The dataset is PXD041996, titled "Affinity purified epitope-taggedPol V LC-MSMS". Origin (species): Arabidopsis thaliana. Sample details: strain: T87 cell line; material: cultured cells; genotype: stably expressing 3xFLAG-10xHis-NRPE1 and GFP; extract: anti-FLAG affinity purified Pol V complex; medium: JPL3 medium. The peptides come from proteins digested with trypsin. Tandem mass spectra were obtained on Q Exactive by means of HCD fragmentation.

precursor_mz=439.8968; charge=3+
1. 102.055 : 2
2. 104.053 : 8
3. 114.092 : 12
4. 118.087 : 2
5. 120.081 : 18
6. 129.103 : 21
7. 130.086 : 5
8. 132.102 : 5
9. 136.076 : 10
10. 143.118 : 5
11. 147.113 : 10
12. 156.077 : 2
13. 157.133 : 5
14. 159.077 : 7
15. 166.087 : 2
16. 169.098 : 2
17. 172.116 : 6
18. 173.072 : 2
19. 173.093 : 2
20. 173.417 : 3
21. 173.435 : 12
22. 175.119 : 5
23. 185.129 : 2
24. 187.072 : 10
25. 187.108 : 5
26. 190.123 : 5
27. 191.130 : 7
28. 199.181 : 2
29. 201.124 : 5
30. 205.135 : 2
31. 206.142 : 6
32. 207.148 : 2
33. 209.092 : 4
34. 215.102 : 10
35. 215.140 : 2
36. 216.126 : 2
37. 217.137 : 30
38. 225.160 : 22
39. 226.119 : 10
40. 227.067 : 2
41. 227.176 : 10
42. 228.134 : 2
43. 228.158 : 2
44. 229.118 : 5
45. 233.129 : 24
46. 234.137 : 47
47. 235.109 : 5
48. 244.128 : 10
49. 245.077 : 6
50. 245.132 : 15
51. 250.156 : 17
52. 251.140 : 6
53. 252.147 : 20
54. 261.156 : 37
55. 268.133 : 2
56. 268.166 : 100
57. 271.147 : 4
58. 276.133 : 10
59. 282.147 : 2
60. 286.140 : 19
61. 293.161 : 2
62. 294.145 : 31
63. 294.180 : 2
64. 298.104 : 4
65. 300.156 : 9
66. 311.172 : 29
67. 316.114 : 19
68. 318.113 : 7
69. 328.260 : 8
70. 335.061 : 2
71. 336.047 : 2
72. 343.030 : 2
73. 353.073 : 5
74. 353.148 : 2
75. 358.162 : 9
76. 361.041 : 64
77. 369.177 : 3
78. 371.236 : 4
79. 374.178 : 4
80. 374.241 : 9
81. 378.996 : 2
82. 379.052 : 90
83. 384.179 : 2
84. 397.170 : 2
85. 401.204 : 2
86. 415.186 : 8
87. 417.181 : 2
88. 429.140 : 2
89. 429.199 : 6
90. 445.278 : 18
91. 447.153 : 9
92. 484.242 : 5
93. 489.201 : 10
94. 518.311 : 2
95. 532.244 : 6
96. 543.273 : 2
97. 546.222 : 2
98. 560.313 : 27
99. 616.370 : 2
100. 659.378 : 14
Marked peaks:
102.055 → imm(E)
104.053 → imm(M)
129.103 → y1-H2O
130.086 → y1-NH3
147.113 → y1
217.137 → a2
244.128 → y2-NH3
245.132 → b2
261.156 → y2
374.178 → b3
374.241 → y3
445.278 → y4
489.201 → b4
543.273 → y5-NH3
659.378 → y6
Best candidate: MIEDAVVDALNK - 0.99
Formula: C56H96N14O20S
Explained intensity: 19%
Bonds covered: 8 of 11
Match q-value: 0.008